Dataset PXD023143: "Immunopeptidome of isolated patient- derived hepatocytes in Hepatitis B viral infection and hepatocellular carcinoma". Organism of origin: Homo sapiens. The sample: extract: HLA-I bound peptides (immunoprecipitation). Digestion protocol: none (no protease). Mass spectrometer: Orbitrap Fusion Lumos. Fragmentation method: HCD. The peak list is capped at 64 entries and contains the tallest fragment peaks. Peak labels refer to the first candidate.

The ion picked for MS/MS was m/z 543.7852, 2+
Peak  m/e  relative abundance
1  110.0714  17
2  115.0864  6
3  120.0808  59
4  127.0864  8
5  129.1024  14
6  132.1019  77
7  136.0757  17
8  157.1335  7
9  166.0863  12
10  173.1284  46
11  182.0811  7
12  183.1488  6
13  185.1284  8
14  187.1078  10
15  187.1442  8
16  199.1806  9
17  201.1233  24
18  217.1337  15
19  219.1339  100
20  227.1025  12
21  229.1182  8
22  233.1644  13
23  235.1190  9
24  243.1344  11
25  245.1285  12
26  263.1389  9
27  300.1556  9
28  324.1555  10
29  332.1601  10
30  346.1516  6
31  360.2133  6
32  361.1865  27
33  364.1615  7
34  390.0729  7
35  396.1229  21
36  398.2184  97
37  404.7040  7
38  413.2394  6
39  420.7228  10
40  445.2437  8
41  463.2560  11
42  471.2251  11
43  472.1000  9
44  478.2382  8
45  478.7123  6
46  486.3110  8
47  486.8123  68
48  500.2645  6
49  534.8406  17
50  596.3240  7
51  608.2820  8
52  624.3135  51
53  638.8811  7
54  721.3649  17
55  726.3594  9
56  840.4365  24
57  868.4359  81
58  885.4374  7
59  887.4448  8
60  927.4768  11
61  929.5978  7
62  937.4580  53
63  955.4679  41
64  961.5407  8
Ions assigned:
110.0714  imm(H)
120.0808  imm(F)
132.1019  y1
201.1233  y2-H2O
217.1337  int PF-CO
219.1339  y2
227.1025  int PE
233.1644  a2
235.1190  int HP
245.1285  int PF
324.1555  int PEP
332.1601  int PFS
346.1516  int HPE-H2O
361.1865  b6 2+
364.1615  int HPE
398.2184  b3
404.7040  y7-H2O 2+
445.2437  y4-H2O
463.2560  y4
471.2251  int PEPF
478.2382  b8 2+
624.3135  b5
721.3649  b6
840.4365  a7
868.4359  b7
927.4768  a8
937.4580  b8-H2O
955.4679  b8
Best match: FLHPEPFSI - 99%
Mods: none
Theoretical neutral mass: 1085.5546 Da
Mass error: +1.2 ppm
Share of listed intensity explained: 66%
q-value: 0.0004
Protein's organism: Homo sapiens
Neutral mass: 1085.556 Da